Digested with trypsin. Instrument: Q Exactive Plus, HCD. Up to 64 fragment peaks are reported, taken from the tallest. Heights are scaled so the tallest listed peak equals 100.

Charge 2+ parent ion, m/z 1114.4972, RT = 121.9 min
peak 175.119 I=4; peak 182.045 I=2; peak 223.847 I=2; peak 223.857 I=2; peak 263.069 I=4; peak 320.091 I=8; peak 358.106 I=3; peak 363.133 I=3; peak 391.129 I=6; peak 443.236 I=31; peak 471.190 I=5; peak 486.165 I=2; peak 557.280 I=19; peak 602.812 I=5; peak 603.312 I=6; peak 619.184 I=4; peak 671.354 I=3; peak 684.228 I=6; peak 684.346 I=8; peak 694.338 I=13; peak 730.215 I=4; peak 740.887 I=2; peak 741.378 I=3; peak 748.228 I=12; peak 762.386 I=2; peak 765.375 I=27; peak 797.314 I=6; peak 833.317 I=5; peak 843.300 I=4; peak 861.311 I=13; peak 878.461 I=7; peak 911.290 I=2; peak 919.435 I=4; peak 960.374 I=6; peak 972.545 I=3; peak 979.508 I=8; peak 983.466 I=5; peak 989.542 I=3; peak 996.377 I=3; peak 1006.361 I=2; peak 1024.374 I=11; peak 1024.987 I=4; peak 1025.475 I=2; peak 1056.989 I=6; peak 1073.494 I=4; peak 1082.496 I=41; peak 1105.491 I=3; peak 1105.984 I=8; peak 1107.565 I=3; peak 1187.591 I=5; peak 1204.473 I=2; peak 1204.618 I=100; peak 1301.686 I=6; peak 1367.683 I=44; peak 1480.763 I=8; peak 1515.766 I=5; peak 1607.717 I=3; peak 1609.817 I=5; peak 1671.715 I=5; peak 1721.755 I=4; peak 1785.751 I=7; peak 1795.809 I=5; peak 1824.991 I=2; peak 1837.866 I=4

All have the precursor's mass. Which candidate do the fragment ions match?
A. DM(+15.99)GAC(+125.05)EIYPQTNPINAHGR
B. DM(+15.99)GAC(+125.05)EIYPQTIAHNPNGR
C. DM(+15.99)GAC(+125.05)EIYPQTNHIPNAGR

B

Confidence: 99%
Identified fragments: y(1) = 175.12; b(2) = 263.07; b(3) = 320.09; C(+125.05)E internal = 358.11; a(4) = 363.13; b(4) = 391.13; y(4) = 443.24; C(+125.05)EI internal = 471.19; GAC(+125.05)E internal = 486.17; y(5) = 557.28; y(11)^2 = 602.81; y(11)^2 13C = 603.31; b(5) = 619.18; b(6)-CH4SO = 684.23; y(12)^2 = 684.35; y(6) = 694.34; b(6)-H2O = 730.22; y(13)^2 = 740.89; b(6) = 748.23; y(7) = 765.38; b(7)-CH4SO = 797.31; a(7) = 833.32; b(7)-H2O = 843.30; b(7) = 861.31; y(8) = 878.46; y(15)^2 = 919.44; b(8)-CH4SO = 960.37; y(9) = 979.51; y(17)^2 = 983.47; a(8) = 996.38; b(8)-H2O = 1006.36; b(8) = 1024.37; y(18)-CH4SO^2 = 1024.99; y(18)^2 = 1056.99; parent-CH4SO^2 = 1082.50; parent-H2O^2 = 1105.49; parent-NH3^2 = 1105.98; y(10) = 1107.57; y(11)-NH3 = 1187.59; y(11) = 1204.62; y(12) = 1367.68; y(13) = 1480.76; b(14)-CH4SO = 1607.72; y(14) = 1609.82; b(14) = 1671.72; b(15)-CH4SO = 1721.76; b(15) = 1785.75; y(15) = 1837.87